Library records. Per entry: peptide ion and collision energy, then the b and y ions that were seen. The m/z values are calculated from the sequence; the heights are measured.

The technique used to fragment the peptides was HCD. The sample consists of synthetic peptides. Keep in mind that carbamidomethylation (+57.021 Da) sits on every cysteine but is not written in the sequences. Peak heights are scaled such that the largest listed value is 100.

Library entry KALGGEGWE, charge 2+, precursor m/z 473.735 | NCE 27
148.060 100 y1
200.139 5 b2
313.223 16 b3
334.140 12 y2
370.245 4 b4
391.161 3 y3
400.208 16 b8^2+
427.266 4 b5
556.309 25 b6
613.330 57 b7
634.247 4 y6
747.331 3 y7
799.410 81 b8

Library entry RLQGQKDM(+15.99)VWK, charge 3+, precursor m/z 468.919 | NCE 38
147.113 64 y1
199.629 7 b3^2+
270.192 58 b2
333.192 69 y2
356.217 3 b6^2+
398.251 66 b3
413.730 82 b7^2+
432.261 14 y3
487.248 21 b8^2+
579.296 9 y4
583.331 100 b5
694.323 12 y5
711.426 26 b6
822.418 7 y6
826.453 36 b7

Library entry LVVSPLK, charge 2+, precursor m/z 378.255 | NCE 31
147.113 100 y1
260.197 63 y2
399.260 38 b4
496.313 24 b5

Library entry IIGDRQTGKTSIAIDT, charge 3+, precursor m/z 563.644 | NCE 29
120.066 92 y1
227.175 45 b2
235.092 100 y2
284.197 2 b3
348.177 4 y3
399.224 2 b4
419.214 2 y4
485.277 5 b9^2+
535.801 12 b10^2+
555.325 6 b5
579.317 15 b11^2+
619.330 3 y6
635.859 17 b12^2+
645.854 3 y12^2+
671.378 54 b13^2+
683.383 8 b6
703.368 1 y13^2+
720.377 4 y7
727.920 17 b14^2+
731.878 52 y14^2+
784.431 12 b7
785.433 48 b15^2+
788.420 13 y15^2+
841.453 5 b8
969.548 11 b9
1070.595 3 b10
1157.627 3 b11
1270.711 1 b12
1341.749 2 b13

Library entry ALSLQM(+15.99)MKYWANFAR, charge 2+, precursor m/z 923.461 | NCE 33
175.119 23 y1
185.128 26 b2
246.156 11 y2
272.160 45 b3
385.245 7 b4
393.224 6 y3
507.267 15 y4
513.303 9 b5
578.305 34 y5
660.339 4 b6
667.313 5 y10^2+
731.342 6 y11^2+
764.384 63 y6
787.884 10 y12^2+
791.379 7 b7
831.400 26 y13^2+
887.942 4 y14^2+
927.447 100 y7
1055.542 55 y8
1082.537 4 b9
1186.583 58 y9
1333.618 15 y10
1461.677 11 y11
1661.793 4 y13

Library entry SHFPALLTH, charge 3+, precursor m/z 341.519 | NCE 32
156.077 100 y1
225.098 41 b2
257.124 26 y2
370.208 8 y3
372.167 47 b3
540.257 6 b5

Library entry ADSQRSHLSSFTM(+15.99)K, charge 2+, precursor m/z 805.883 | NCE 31
147.113 31 y1
294.148 33 y2
395.196 32 y3
491.739 8 b9^2+
535.255 9 b10^2+
608.789 9 b11^2+
629.296 8 y5
659.313 37 b12^2+
712.851 100 y12^2+
716.328 25 y6
732.830 9 b13^2+
782.354 13 b7
895.438 47 b8
982.470 34 b9
1216.571 39 b11
1317.618 22 b12

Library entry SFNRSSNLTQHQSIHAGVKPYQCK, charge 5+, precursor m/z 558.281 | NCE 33
147.113 25 y1
235.108 16 b2
307.143 45 y2
348.163 28 y5^2+
396.538 19 y10^3+
412.210 10 y6^2+
435.202 10 y3
453.725 11 b8^2+
463.243 6 y12^3+
490.255 17 y8^2+
504.249 14 b9^2+
505.252 16 b4
525.774 49 y9^2+
534.266 7 b14^3+
551.616 67 y14^3+
579.952 8 b15^3+
592.284 13 b5
594.302 46 y15^3+
594.303 46 y10^2+
598.265 20 y4
622.638 32 b17^3+
627.984 45 y16^3+
636.808 9 b11^2+
665.679 13 y17^3+
679.316 30 b6
694.361 23 y12^2+
695.318 100 y5
698.359 11 b19^3+
700.837 17 b12^2+
744.353 28 b13^2+
758.390 24 y13^2+
793.359 92 b7
800.895 19 b14^2+
823.413 17 y6
826.920 22 y14^2+
906.443 21 b8
979.503 20 y8
1007.490 12 b9
1050.540 8 y9

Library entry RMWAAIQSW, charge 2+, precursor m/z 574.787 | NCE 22
205.097 40 y1
288.149 2 b2
292.129 83 y2
308.655 1 b5^2+
365.197 9 b6^2+
420.188 18 y3
429.226 10 b7^2+
472.742 16 b8^2+
474.228 4 b3
533.272 5 y4
545.265 9 b4
604.309 2 y5
616.302 34 b5
675.346 2 y6
729.386 65 b6
857.445 100 b7
861.425 1 y7
944.477 50 b8

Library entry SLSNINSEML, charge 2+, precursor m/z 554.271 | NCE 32
132.102 100 y1
201.123 99 b2
263.142 64 y2
288.155 10 b3
402.198 28 b4
515.282 33 b5
593.260 17 y5
845.400 12 b8